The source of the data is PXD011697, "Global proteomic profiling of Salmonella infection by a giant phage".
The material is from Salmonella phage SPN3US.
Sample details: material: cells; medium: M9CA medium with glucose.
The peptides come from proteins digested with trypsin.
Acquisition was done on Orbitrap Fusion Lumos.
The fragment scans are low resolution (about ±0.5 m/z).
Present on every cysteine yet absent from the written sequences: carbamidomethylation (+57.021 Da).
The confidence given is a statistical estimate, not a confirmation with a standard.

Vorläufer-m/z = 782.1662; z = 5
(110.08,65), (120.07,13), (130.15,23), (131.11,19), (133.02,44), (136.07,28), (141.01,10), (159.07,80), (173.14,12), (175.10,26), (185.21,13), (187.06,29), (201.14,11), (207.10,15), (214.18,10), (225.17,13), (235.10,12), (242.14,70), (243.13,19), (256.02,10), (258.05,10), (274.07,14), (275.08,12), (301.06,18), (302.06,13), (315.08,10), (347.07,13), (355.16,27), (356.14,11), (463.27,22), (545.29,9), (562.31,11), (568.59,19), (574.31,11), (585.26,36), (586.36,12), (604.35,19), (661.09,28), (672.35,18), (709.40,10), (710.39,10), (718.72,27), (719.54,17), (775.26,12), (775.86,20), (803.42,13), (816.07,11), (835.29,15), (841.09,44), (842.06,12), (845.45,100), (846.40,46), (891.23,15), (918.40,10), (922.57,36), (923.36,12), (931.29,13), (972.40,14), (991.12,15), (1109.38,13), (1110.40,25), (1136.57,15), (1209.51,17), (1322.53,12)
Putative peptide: DACNEALRDWSGSYETAHYMLGTAAGPHPYPTIVR
Match confidence: 90%
Could also be: none found
Mods: only the fixed ones
Chemical formula: C171H252N48O54S2
Mass error: +1.4 ppm
Cleavages seen: 11 of 34
Neutral mass: 3905.795 Da
Order not fixed by the main ion series: D1-A2, N4-A17, M20-A24, G26-H28, P29-Y30, P31-I33
Annotation:
mz,ion
845.45,y7
159.07,imm(W)
110.08,imm(H)
846.40,y7 13C
841.09,y16^2
922.57,y17^2
585.26,y5
187.06,b2
661.09,b6 or y18^3
136.07,imm(Y)
175.10,y1
604.35,y11^2
1136.57,y10
991.12,y18^2
274.07,y2
347.07,b3
586.36,y5 13C